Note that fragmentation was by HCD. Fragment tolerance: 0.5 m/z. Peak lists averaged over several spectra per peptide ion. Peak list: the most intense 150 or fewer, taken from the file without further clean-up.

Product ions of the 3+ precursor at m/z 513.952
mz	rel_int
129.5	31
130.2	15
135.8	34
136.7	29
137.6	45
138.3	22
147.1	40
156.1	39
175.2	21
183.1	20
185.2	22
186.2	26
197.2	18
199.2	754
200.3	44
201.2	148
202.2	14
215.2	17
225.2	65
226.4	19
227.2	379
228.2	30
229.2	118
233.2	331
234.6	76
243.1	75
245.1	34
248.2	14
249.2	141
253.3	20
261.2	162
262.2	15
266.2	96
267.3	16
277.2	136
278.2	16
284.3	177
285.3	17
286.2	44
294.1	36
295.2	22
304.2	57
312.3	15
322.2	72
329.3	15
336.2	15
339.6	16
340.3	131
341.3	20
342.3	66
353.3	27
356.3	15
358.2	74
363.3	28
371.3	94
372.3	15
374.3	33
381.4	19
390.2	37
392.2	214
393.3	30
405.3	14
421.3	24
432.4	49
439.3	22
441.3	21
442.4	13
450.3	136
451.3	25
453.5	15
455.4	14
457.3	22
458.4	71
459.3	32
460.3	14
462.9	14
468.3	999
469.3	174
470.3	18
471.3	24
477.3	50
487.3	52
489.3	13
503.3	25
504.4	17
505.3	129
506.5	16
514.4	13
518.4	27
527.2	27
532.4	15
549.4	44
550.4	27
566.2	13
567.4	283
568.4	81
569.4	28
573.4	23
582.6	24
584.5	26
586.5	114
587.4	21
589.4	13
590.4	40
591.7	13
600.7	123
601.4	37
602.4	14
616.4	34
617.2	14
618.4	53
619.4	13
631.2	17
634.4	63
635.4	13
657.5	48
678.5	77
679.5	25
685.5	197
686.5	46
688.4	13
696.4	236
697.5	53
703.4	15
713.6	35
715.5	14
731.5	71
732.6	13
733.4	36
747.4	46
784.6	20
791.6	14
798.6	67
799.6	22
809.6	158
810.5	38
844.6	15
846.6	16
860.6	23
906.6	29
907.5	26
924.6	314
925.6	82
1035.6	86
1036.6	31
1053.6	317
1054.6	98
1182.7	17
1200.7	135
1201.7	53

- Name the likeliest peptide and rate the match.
    LLIFEDLEVPSHK, probability 99%

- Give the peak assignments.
  147.1 is y1 | 284.3 is y2 | 371.3 is y3 | 468.3 is y4 | 567.4 is y5 | 696.4 is y6 | 233.2 is y6+++ | 809.6 is y7 | 924.6 is y8 | 1053.6 is y9 | 1200.7 is y10 | 600.7 is y10++ | 657.5 is y11++ | 227.2 is b2 | 616.4 is b5 | 731.5 is b6 | 266.2 is y2-H2O | 353.3 is y3-H2O | 450.3 is y4-H2O | 549.4 is y5-H2O | 1035.6 is y9-H2O | 199.2 is a2 | 372.3 is y3 iso1 | 469.3 is y4 iso1 | 568.4 is y5 iso1 | 617.2 is b5 iso1 | 732.6 is b6 iso1 | 810.5 is y7 iso1 | 925.6 is y8 iso1 | 1054.6 is y9 iso1 | 1201.7 is y10 iso1

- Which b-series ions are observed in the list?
  b2, b5 and b6.

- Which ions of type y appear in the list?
  y1, y2, y3, y4, y5, y6, y7, y8, y9, y10 and y11.

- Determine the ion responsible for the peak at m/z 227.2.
  The peak at m/z 227.2 is the ion b2, which here means the first 2 residues (LL), charge 1+.